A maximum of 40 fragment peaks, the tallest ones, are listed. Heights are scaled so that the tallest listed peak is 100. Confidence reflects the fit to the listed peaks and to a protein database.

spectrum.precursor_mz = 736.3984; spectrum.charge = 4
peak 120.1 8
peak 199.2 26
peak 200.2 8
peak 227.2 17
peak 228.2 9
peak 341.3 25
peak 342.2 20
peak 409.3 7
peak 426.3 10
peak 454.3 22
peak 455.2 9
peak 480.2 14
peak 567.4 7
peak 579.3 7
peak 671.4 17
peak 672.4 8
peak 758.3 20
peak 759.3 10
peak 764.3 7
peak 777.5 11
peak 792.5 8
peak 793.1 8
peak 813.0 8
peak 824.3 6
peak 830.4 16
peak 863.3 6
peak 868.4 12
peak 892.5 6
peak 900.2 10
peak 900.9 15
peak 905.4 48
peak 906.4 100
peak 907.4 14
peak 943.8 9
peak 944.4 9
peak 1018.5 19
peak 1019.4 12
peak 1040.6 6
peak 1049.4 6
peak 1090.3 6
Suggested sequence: ILDLLEGRPIYTLTGHTDAVNAVAFSR, 99%
Mods: none | Formula: C132H212N36O40 | Monoisotopic mass: 2941.5662 Da | Error: -0.6 ppm | Protein match: POC1 centriolar protein homolog (Poc1, Q9VU65) | Protein's organism: Drosophila melanogaster | Neutral mass: 2941.564 Da
Fragment assignments: 120.1 [imm(F)], 199.2 [a2], 227.2 [b2], 409.3 [y3], 480.2 [y4], 579.3 [y5], 764.3 [y7], 792.5 [y22^3+], 830.4 [y16^2+ or y23^3+], 863.3 [y8], 892.5 [b8-H2O], 906.4 [y25^3+], 1040.6 [b19^2+], 1049.4 [y10], 1090.3 [b20^2+]

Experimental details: The study covers Drosophila melanogaster and Homo sapiens. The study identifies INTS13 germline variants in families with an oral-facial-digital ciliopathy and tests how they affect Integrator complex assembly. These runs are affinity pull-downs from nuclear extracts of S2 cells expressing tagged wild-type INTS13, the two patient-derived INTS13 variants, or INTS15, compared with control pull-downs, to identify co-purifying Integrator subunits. Experimental condition: strain: S2. Proteins were proteolysed with trypsin. Acquired on Orbitrap Fusion. Fragments were measured at unit resolution, so match them within 0.5 m/z.